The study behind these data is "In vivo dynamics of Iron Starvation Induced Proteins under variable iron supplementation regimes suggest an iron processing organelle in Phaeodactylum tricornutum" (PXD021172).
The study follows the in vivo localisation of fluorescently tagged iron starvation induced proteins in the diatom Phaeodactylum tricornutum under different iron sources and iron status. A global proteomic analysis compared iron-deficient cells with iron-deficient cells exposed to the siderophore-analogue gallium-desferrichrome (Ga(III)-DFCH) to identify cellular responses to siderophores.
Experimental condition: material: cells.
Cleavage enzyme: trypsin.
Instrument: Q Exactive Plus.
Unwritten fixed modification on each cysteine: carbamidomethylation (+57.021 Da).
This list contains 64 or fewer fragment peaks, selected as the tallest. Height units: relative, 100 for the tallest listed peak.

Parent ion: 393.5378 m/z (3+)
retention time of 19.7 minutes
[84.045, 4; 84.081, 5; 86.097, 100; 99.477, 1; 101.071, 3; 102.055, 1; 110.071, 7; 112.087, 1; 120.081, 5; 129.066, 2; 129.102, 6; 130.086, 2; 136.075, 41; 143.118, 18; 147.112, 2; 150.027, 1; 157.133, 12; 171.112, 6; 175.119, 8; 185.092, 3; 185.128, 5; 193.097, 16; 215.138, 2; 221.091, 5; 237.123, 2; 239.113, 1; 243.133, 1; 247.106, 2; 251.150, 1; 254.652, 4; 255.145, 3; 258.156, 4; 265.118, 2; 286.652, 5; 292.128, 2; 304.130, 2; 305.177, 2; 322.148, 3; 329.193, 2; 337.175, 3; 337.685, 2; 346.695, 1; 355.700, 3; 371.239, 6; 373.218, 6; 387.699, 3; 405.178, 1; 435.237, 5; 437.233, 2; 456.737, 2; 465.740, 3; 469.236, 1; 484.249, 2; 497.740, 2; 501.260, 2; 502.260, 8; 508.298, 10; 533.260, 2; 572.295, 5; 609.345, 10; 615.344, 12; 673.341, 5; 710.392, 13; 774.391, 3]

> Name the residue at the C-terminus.
Arginine, R.

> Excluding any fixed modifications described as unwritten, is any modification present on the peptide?
Yes. The peptide carries the following: oxidation on M9.

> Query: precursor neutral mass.
Applying (m/z − 1.00728) × 3 yields 1177.592 Da.

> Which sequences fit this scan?
#1 IAGYTTHLM[Oxidation]R	firm

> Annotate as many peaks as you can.
86.097 [imm. L/I], 101.071 [int AG-CO], 110.071 [imm. H], 112.087 [imm. R-NH3], 129.066 [int AG], 136.075 [imm. Y], 157.133 [a2], 175.119 [y1], 185.128 [b2], 193.097 [int GY-CO], 221.091 [int GY], 237.123 [int YT-CO], 239.113 [int TH], 247.106 [int YT-H2O], 251.150 [int HL], 254.652 [y4-CH4SO²⁺], 258.156 [y2-CH4SO], 265.118 [int YT], 286.652 [y4²⁺], 292.128 [int AGY], 305.177 [y5-CH4SO²⁺], 337.175 [y5²⁺], 355.700 [y6-CH4SO²⁺], 371.239 [y3-CH4SO], 387.699 [y6²⁺], 435.237 [y3], 465.740 [y8-CH4SO²⁺], 497.740 [y8²⁺], 501.260 [y9-CH4SO²⁺], 508.298 [y4-CH4SO], 533.260 [y9²⁺], 572.295 [y4], 609.345 [y5-CH4SO], 673.341 [y5], 710.392 [y6-CH4SO], 774.391 [y6]

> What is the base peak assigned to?
The peak at m/z 86.097 is the ion imm. L/I, which here means the immonium ion of leucine or isoleucine.

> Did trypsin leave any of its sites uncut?
No missed sites.

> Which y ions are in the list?
y1, y3, y4, y5, y6, y8 and y9.